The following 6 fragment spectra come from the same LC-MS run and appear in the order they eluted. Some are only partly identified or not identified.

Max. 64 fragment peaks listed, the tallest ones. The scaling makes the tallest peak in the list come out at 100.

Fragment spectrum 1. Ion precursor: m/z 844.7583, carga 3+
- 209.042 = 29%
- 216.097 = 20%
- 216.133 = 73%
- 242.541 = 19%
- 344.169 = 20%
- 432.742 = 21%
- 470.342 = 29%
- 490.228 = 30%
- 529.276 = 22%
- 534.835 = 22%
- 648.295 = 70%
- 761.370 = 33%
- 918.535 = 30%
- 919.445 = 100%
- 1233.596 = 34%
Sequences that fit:
1) LSKPC[Carbamidomethyl]QNKTEISQVGTISANNDK (90%)
Calculated mass: 2531.2650 Da; Bond coverage: 6 of 22; Protein match: Chaperonin GroEL (groEL, A0A0K2G9S5); Measured neutral mass: 2531.253 Da
Fragment annotation: 216.10 (internal SQ), 216.13 (internal SK), 490.23 (y4), 529.28 (b9(2+)), 648.30 (y6), 761.37 (y7), 919.45 (y9), 1233.60 (y12)

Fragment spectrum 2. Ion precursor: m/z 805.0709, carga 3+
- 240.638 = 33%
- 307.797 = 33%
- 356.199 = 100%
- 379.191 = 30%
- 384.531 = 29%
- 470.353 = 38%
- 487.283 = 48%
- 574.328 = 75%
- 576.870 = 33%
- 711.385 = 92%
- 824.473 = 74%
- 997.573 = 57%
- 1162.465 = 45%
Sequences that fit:
1) AQRPSTC[Carbamidomethyl]NAM[Oxidation]ETLLIHQSIAR (60%)
2) something unlisted (40%)
Measured neutral mass: 2412.191 Da
Fragment annotation: 356.20 (b3), 574.33 (y5), 711.39 (y6), 824.47 (y7)

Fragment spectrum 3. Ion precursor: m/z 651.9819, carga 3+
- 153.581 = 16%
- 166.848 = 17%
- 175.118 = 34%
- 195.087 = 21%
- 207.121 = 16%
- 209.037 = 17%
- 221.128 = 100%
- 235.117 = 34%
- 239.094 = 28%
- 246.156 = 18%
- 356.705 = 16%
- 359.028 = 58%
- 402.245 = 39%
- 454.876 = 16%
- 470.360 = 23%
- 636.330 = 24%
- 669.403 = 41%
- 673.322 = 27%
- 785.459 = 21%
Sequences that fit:
1) TFC[Carbamidomethyl]IPHGGGGPGM[Oxidation]GPIGVAR (60%)
2) something unlisted (40%)
Measured neutral mass: 1952.924 Da
Fragment annotation: 175.12 (y1), 195.09 (internal HG), 221.13 (a2), 235.12 (internal PH), 246.16 (y2), 402.25 (y4), 669.40 (y7)

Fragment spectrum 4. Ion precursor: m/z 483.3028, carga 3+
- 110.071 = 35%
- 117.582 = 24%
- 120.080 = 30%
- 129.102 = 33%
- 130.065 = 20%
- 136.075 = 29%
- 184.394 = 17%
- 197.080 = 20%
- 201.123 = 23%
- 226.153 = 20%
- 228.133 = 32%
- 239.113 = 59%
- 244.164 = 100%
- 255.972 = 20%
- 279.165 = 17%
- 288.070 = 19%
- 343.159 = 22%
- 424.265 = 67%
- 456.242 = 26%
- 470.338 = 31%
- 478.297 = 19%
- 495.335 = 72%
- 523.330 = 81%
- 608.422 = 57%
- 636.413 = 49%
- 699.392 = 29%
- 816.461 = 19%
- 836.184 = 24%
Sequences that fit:
1) RPGLVLLDINLPK (90%)
Calculated mass: 1446.8922 Da; Bond coverage: 5 of 12; Protein match: Response regulator rcp1 (rcp, A0A0K2GFC4); Measured neutral mass: 1446.887 Da
Fragment annotation: 129.10 (y1-H2O), 226.15 (y2-H2O), 244.16 (y2), 343.16 (internal DIN), 424.27 (b4), 456.24 (internal LDIN), 495.34 (a5), 523.33 (b5), 608.42 (a6), 636.41 (b6), 699.39 (y6)

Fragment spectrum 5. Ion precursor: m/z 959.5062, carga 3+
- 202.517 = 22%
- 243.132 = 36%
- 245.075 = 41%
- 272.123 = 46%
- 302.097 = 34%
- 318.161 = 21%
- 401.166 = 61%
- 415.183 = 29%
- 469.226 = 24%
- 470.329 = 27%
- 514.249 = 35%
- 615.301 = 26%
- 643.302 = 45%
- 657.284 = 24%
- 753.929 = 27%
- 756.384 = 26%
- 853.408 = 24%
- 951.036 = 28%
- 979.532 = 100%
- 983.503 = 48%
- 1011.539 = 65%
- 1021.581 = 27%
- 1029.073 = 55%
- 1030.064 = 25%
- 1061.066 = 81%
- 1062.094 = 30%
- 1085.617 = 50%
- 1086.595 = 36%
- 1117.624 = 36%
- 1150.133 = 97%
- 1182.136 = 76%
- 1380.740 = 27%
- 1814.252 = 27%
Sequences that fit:
1) VGDEIEIVGLRPTQSTVVTGVEM[Oxidation]FRK (90%)
Calculated mass: 2875.5113 Da; Bond coverage: 7 of 25; Protein match: Elongation factor Tu (tufB, A0A0K2G9S8); Measured neutral mass: 2875.497 Da
Fragment annotation: 243.13 (internal EI), 245.08 (internal DE), 272.12 (b3), 302.10 (internal GDE), 401.17 (b4), 415.18 (internal GDEI), 514.25 (b5), 615.30 (a6), 643.30 (b6), 756.38 (b7), 983.50 (y8), 1011.54 (y18(2+)), 1029.07 (y19-CH4SO(2+)), 1061.07 (y19(2+)), 1085.62 (y20-CH4SO(2+)), 1117.62 (y20(2+)), 1150.13 (y21-CH4SO(2+)), 1182.14 (y21(2+)), 1380.74 (y25-NH3(2+))

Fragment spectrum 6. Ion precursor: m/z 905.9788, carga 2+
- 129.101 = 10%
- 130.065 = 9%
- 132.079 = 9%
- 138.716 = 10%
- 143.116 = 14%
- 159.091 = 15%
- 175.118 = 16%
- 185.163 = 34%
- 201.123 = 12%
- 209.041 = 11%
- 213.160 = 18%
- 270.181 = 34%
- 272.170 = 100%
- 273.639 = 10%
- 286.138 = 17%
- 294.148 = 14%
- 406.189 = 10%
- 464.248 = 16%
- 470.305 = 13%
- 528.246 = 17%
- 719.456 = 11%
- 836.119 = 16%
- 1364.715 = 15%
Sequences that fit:
1) IVGIDLGTTNSLVAYM[Oxidation]K (75%)
2) something unlisted (25%)
Measured neutral mass: 1809.943 Da
Fragment annotation: 129.10 (y1-H2O), 185.16 (a2), 213.16 (b2), 270.18 (b3), 286.14 (internal GID), 294.15 (y2), 464.25 (y4-CH4SO), 528.25 (y4)

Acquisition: Taxonomy: Nitrospira moscoviensis. The sample: run type: fraction series; strain: M-1; genome: NZ_CP011801.1; material: cells; medium: NOB mineral salts medium with nitrite; setting: membrane bioreactor, steady state; extract: soluble protein fraction, high pH reversed-phase fractionated; fraction: high pH fraction 7. Proteolysis: trypsin. The instrument was Q Exactive.